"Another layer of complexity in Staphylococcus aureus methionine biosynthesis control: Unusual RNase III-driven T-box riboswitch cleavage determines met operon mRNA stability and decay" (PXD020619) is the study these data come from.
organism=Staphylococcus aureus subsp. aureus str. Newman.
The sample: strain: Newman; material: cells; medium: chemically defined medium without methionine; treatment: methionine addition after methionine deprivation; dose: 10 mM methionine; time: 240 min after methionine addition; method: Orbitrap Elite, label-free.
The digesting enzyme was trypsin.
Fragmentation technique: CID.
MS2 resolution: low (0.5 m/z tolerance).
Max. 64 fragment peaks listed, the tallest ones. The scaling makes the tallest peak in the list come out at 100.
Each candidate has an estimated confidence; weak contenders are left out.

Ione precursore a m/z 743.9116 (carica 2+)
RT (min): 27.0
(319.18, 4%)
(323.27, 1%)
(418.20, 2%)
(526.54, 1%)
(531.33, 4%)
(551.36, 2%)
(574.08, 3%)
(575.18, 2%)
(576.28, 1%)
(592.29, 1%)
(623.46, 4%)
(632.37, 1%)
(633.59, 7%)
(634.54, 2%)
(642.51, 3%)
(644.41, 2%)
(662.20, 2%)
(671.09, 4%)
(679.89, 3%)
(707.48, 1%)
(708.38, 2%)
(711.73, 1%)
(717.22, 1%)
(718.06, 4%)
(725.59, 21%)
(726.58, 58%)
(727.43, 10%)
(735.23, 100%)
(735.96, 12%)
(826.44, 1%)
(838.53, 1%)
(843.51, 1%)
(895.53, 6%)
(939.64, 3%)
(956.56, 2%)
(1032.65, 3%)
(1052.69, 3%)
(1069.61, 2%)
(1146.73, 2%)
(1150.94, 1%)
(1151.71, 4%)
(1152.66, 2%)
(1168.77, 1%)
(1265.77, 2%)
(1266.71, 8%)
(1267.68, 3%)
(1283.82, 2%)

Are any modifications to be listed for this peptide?
Yes, it is modified: carbamidomethylation on H7.

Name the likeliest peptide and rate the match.
QLVNHGH(cam)ILVDGK
Chance of being right: 90%

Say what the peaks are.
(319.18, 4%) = y3
(323.27, 1%) = ?
(418.20, 2%) = ?
(526.54, 1%) = ?
(531.33, 4%) = y5
(551.36, 2%) = ?
(574.08, 3%) = y10++
(575.18, 2%) = ?
(576.28, 1%) = ?
(592.29, 1%) = ?
(623.46, 4%) = y11++
(632.37, 1%) = ?
(633.59, 7%) = ?
(634.54, 2%) = ?
(642.51, 3%) = b11++
(644.41, 2%) = y6
(662.20, 2%) = ?
(671.09, 4%) = ?
(679.89, 3%) = y12++
(707.48, 1%) = ?
(708.38, 2%) = ?
(711.73, 1%) = ?
(717.22, 1%) = ?
(718.06, 4%) = ?
(725.59, 21%) = ?
(726.58, 58%) = ?
(727.43, 10%) = ?
(735.23, 100%) = precursor-H2O++
(735.96, 12%) = ?
(826.44, 1%) = ?
(838.53, 1%) = ?
(843.51, 1%) = ?
(895.53, 6%) = y8
(939.64, 3%) = b8-NH3
(956.56, 2%) = b8
(1032.65, 3%) = y9
(1052.69, 3%) = b9-NH3
(1069.61, 2%) = b9
(1146.73, 2%) = y10
(1150.94, 1%) = ?
(1151.71, 4%) = b10-NH3
(1152.66, 2%) = b10-NH3 13C
(1168.77, 1%) = ?
(1265.77, 2%) = ?
(1266.71, 8%) = b11-NH3
(1267.68, 3%) = b11-NH3 13C
(1283.82, 2%) = b11